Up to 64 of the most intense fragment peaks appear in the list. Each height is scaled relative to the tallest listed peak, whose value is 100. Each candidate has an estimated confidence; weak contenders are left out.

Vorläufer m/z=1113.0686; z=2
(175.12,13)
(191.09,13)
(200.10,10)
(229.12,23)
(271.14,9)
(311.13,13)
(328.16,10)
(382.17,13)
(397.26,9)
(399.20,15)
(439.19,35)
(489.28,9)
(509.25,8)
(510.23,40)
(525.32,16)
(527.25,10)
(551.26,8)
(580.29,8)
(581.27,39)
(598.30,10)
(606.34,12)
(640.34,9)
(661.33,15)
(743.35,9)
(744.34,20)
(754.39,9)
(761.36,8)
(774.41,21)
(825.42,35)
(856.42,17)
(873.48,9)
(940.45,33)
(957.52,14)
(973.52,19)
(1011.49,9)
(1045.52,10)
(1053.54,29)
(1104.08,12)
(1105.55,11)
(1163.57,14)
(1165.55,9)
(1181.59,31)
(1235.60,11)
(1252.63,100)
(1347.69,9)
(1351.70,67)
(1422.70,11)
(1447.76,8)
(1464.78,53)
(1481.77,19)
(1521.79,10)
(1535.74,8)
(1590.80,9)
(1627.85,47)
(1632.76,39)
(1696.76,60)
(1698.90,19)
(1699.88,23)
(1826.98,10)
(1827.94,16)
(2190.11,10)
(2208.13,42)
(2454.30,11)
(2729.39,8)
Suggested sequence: QAAGAGAAYLVAQLDANDQHLK, 99%
PTMs: none; Mass error: -0.4 ppm; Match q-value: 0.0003; Order taken from the database: Q1-A2, G6-A7, H20-K22
Explained peaks: {"b2": 200.10, "internal LD": 229.12, "b3": 271.14, "b4-NH3": 311.13, "b4": 328.16, "b5-NH3": 382.17, "y3": 397.26, "b5": 399.20, "b6-NH3": 439.19, "b7-H2O": 509.25, "b7-NH3": 510.23, "y4": 525.32, "b8-H2O": 580.29, "b8-NH3": 581.27, "b8": 598.30, "y5": 640.34, "b9-H2O": 743.35, "b9-NH3": 744.34, "y6": 754.39, "b9": 761.36, "y7": 825.42, "y8": 940.45, "y9": 1053.54, "precursor-H2O++": 1104.08, "y10": 1181.59, "y11-NH3": 1235.60, "y11": 1252.63, "y12": 1351.70, "y13-NH3": 1447.76, "y13": 1464.78, "y14": 1627.85, "y15": 1698.90}

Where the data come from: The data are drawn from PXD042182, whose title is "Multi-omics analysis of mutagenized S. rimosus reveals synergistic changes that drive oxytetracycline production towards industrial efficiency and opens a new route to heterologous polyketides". This sample is of Streptomyces rimosus subsp. rimosus origin. The sample: material: cells. Proteins were digested with trypsin. Instrument used: Q Exactive HF. Charge deconvolution was applied to those fragments whose charge was readable.